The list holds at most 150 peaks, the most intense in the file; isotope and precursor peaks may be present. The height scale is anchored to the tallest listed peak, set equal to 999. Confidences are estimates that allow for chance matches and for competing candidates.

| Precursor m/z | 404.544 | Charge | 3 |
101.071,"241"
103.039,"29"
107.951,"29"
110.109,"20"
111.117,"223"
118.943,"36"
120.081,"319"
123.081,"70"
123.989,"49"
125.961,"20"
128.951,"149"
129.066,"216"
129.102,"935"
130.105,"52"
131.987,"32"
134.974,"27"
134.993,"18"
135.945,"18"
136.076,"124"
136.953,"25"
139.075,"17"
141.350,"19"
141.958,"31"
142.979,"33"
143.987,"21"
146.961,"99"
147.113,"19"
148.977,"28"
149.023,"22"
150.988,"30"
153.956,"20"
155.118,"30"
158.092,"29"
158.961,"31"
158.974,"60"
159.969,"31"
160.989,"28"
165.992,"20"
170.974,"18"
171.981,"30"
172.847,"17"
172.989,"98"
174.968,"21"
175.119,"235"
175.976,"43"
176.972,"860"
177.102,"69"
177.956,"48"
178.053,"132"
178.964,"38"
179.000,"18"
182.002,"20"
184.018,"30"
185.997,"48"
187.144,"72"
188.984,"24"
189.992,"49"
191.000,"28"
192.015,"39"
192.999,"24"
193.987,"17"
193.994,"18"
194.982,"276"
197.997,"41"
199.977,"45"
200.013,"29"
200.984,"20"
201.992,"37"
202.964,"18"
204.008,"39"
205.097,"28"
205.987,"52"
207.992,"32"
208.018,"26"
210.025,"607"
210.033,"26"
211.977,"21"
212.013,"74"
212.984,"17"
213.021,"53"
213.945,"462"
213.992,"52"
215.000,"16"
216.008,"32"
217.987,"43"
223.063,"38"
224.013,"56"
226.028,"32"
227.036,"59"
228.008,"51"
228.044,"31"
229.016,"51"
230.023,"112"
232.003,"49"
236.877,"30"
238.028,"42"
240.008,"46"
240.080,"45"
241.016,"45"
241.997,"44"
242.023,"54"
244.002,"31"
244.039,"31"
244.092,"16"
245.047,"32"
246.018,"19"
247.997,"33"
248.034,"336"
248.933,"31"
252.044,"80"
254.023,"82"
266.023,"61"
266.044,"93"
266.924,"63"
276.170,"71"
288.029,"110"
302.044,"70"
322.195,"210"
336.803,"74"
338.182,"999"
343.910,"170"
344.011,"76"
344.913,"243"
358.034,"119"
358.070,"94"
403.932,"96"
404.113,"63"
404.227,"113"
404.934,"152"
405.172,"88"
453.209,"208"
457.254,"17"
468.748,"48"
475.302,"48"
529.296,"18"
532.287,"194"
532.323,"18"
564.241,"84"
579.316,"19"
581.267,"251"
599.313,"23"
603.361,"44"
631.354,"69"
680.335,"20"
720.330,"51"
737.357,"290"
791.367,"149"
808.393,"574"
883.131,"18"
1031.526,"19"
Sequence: AGFKAGVQDYR - confident, 99%
Modifications: none; Protein: Ribulose bisphosphate carboxylase large chain (cbbL, P54205); Position in protein: 6-16; Neutral mass: 1210.610 Da; Order not fixed by the main ion series: A1-G2
Identified fragments: {"175.119": "y1", "338.182": "y2", "453.209": "y3", "581.267": "y4", "680.335": "y5", "737.357": "y6", "808.393": "y7", "468.748": "y8++", "129.066": "b2", "532.287": "b6", "631.354": "b7", "158.092": "y1-NH3", "564.241": "y4-NH3", "720.330": "y6-NH3", "791.367": "y7-NH3", "457.254": "b5-H2O", "101.071": "a2", "603.361": "a7", "404.227": "GFKA internal", "120.081": "imm F", "136.076": "imm Y"}

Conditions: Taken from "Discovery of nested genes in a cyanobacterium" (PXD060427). The sample was sourced from Synechocystis sp. PCC 6803. Conditions of this sample: strain: PCC 6803 wild type; material: cells; genotype: wild type carrying rhamnose-inducible FLAG-tagged protein plasmid; medium: CD medium, high-density cultivation; time: 24 h after rhamnose induction; extract: anti-FLAG co-immunoprecipitation eluate. The proteins underwent trypsin digestion. Data were collected on Q Exactive HF. Multiply charged fragments may be listed at their singly charged m/z, since the data were charge-deconvoluted.